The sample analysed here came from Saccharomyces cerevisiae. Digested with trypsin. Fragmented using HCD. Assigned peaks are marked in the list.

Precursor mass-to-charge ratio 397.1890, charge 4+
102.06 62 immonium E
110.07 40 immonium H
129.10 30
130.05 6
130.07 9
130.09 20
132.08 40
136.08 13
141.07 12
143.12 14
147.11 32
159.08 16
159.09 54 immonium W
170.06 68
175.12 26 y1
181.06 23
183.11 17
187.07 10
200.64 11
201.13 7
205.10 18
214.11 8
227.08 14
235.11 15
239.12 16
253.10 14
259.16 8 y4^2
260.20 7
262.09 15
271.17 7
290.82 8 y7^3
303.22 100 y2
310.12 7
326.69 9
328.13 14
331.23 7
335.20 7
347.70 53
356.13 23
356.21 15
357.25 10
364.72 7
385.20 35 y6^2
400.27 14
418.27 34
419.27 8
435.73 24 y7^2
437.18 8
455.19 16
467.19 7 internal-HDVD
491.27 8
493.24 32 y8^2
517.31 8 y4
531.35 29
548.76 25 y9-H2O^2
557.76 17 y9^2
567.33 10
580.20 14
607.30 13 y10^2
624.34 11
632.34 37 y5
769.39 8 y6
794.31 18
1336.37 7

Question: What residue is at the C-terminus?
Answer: That is arginine (R).

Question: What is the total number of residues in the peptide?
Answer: 13 amino acid residues.

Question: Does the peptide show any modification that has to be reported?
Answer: No modifications to list.

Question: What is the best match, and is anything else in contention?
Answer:
1. WGEVEDTHDVDKR (confidence 0.99)

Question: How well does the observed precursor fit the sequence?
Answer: Theoretical m/z 397.1865; mass error +6.3 ppm.

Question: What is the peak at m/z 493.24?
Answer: m/z: 493.24 | Ion: y8^2 | Description: the last 8 residues (DTHDVDKR), charge 2+

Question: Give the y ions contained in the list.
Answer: y1, y2, y4, y5, y6, y7, y8, y9 and y10.

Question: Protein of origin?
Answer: Protein ATP12, mitochondrial (ATP12, P22135), residues 297 to 309.